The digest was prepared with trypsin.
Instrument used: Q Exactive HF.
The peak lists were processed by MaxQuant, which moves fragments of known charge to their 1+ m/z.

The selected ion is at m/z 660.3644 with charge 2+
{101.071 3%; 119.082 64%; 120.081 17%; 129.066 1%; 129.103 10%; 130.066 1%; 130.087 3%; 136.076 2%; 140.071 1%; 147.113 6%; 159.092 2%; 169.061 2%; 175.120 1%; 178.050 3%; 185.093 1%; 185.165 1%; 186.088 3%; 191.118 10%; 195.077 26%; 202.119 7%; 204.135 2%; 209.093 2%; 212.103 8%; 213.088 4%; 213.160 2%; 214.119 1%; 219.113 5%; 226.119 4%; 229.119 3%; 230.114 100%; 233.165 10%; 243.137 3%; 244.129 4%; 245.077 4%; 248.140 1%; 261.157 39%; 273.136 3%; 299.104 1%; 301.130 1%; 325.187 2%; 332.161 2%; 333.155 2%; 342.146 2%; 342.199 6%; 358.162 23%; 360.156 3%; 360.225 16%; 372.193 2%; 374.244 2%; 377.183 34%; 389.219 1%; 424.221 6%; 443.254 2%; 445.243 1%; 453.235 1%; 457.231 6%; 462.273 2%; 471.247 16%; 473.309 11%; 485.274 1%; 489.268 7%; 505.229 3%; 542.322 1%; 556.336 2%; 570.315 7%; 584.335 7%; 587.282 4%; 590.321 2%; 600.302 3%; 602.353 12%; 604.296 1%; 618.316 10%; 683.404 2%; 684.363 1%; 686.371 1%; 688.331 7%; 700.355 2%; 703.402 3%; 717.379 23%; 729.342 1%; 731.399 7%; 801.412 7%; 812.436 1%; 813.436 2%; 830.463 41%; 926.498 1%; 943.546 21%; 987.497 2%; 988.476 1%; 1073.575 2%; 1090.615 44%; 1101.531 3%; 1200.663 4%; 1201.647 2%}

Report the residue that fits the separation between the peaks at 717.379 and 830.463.
The separation is 113.084, consistent with leucine or isoleucine (L/I) at residue mass 113.084.

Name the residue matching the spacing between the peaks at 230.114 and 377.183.
The gap equals 147.069 and corresponds to phenylalanine (F), which has a residue mass of 147.068.

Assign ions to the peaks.
147.113 (y1 +K); 261.157 (y2 +N); 360.225 (y3 +V); 473.309 (y4 +L); 602.353 (y5 +E); 717.379 (y6 +D); 830.463 (y7 +L); 943.546 (y8 +I); 1090.615 (y9 +F); 230.114 (b2 +TQ); 377.183 (b3 +F); 129.103 (y1-H2O); 130.087 (y1-NH3); 244.129 (y2-NH3); 584.335 (y5-H2O); 813.436 (y7-NH3); 1200.663 (y10-H2O); 1201.647 (y10-NH3); 212.103 (b2-H2O); 213.088 (b2-NH3); 360.156 (b3-NH3); 202.119 (a2); 185.165 (int LV-CO); 213.160 (int LV); 214.119 (int VN); 229.119 (int LD); 245.077 (int DE); 358.162 (int LDE); 374.244 (int FIL); 389.219 (int QFI); 457.231 (int DELV); 471.247 (int ILDE); 489.268 (int FILD); 101.071 (imm. Q); 120.081 (imm. F)

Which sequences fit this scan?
{"TQFILDELVNK": "very high, 99%"}